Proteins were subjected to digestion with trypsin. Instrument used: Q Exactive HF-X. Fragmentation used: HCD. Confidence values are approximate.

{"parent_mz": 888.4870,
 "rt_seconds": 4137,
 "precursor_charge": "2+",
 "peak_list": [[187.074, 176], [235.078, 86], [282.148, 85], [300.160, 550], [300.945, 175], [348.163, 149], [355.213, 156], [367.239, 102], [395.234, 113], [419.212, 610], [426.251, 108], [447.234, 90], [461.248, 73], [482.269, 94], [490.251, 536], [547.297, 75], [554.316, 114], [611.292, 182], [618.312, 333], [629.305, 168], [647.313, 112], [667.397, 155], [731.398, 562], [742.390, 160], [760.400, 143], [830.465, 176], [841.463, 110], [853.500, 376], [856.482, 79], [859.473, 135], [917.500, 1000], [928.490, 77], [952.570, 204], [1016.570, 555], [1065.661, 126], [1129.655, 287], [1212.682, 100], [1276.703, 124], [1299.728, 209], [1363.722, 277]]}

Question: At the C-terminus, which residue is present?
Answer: Arginine, symbol R.

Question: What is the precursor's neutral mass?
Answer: The m/z less the proton mass (1.00728), all multiplied by 2, is 1774.959 Da.

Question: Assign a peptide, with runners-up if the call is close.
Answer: EGLLSM[Oxidation]LVSVLQAPM[Oxidation]R
Estimated probability: 99%

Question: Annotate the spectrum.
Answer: 187.074: b2, 235.078: int. SM[Oxidation], 282.148: b3-H2O, 300.160: b3, 348.163: int. LSM[Oxidation], 355.213: y3-CH4SO, 395.234: b4-H2O, 419.212: y3, 426.251: y4-CH4SO, 447.234: int. SM[Oxidation]LV, 461.248: int. LLSM[Oxidation], 482.269: b5-H2O, 490.251: y4, 554.316: y5-CH4SO, 618.312: y5, 629.305: b6-H2O, 647.313: b6, 667.397: y6-CH4SO, 731.398: y6, 742.390: b7-H2O, 760.400: b7, 830.465: y7, 841.463: b8-H2O, 853.500: y8-CH4SO, 856.482: precursor-CH4SO++, 859.473: b8, 917.500: y8, 928.490: b9-H2O, 952.570: y9-CH4SO, 1016.570: y9, 1065.661: y10-CH4SO, 1129.655: y10, 1276.703: y11, 1299.728: y12-CH4SO, 1363.722: y12

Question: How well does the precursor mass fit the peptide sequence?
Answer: Calculation gives m/z 888.4733, hence an error of +15.4 ppm.

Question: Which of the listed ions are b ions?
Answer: b2, b3, b6, b7 and b8.

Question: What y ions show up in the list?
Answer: y3, y4, y5, y6, y7, y8, y9, y10, y11 and y12.

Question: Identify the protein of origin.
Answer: Large ribosomal subunit protein uL10 (rplJ, A0A1D2L463, Brochothrix thermosphacta), residues 135 to 150.